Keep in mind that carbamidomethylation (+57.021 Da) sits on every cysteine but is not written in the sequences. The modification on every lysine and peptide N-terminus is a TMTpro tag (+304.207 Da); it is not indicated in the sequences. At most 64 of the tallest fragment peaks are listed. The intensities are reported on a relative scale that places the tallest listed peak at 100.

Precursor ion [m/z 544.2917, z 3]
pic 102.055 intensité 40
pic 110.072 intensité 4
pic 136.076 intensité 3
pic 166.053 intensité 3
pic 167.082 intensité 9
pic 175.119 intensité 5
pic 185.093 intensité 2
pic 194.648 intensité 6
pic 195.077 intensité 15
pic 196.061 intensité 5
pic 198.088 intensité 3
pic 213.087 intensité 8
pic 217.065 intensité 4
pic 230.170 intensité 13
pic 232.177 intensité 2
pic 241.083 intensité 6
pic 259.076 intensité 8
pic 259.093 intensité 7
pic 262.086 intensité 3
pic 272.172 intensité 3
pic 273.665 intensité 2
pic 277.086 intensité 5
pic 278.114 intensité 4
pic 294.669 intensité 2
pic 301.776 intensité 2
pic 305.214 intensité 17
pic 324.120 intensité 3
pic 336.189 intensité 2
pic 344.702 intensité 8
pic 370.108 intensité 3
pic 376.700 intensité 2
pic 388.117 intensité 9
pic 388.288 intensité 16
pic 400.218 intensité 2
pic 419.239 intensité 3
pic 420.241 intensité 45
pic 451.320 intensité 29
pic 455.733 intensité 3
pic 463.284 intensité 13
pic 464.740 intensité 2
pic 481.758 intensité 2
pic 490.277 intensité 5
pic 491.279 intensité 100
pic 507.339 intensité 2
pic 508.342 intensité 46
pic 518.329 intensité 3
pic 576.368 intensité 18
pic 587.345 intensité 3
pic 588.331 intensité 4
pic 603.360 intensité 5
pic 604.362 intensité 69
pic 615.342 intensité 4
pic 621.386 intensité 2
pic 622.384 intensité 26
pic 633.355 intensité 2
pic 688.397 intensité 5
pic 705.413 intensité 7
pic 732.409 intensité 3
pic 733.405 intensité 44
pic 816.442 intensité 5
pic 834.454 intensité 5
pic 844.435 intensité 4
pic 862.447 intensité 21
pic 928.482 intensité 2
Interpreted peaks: y1 +K = 451.320; y2 +G = 508.342; y3 +N = 622.384; b1 +D = 420.241; b2 +A = 491.279; b3 +I = 604.362; b4 +E = 733.405; b5 +E = 862.447; y4-NH3^2+ = 376.700; b5-H2O = 844.435; a2 = 463.284; a3 = 576.368; a4 = 705.413; a5 = 834.454; EE-H2O internal = 241.083; EM(+15.99)-H2O internal = 259.076; EE internal = 259.093; M(+15.99)N internal = 262.086; EM(+15.99) internal = 277.086; E immonium = 102.055; tag ion = 305.214
Rank 1: DAIEEM(+15.99)NGK (prob. 0.99)
Modifications: oxidation on M6
Precursor error: +0.2 ppm
Intensity explained: 73%
Neutral mass: 1629.853 Da

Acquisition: The biological source of the sample is Arabidopsis thaliana. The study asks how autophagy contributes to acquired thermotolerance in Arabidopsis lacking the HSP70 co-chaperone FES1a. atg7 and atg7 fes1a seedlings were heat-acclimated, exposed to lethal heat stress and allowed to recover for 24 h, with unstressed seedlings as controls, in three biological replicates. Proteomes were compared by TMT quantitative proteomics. The sample: material: seedlings; medium: MS solid medium. The proteins were cleaved with trypsin. Spectra were recorded on Q Exactive HF using HCD fragmentation.